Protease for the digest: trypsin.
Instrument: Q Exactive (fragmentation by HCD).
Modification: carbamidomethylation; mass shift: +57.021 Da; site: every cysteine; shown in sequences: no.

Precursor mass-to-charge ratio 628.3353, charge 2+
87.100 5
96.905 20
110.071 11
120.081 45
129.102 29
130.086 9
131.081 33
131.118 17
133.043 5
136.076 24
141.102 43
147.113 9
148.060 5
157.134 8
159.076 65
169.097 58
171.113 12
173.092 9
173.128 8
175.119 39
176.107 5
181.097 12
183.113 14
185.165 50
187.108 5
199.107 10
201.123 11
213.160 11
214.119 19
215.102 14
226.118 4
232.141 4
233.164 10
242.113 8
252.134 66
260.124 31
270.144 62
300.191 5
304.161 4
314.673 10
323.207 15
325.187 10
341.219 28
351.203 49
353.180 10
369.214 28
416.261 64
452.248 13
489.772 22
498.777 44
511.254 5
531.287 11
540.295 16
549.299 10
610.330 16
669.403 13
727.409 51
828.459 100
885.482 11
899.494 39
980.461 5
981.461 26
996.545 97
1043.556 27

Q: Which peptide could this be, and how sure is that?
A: SATPATVPDALGR [very high]

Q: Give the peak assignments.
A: 828.459 y(8) | 996.545 y(10) | 252.134 internal ATP-H2O | 159.076 b(2) | 416.261 y(4) | 270.144 internal ATP | 169.097 internal PA | 727.409 y(7) | 498.777 y(10)++ | 141.102 internal PA-CO | 175.119 y(1) | 899.494 y(9) | 131.081 a(2) | 260.124 b(3) | 369.214 internal PATV | 489.772 y(10)-H2O++ | 540.295 y(11)-H2O++ | 183.113 internal TV-H2O | 171.113 internal LG | 181.097 internal TP-H2O | 201.123 internal TV | 531.287 y(5) | 314.673 y(6)++ | 549.299 y(11)++ | 199.107 internal TP | 173.092 internal AT | 242.113 b(3)-H2O | 173.128 internal TV-CO | 511.254 b(6)-H2O | 232.141 y(2)

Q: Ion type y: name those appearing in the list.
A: y1, y2, y4, y5, y6, y7, y8, y9, y10 and y11.

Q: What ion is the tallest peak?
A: Ion y(8) is the peak at m/z 828.459: the last 8 residues (TVPDALGR), charge 1+.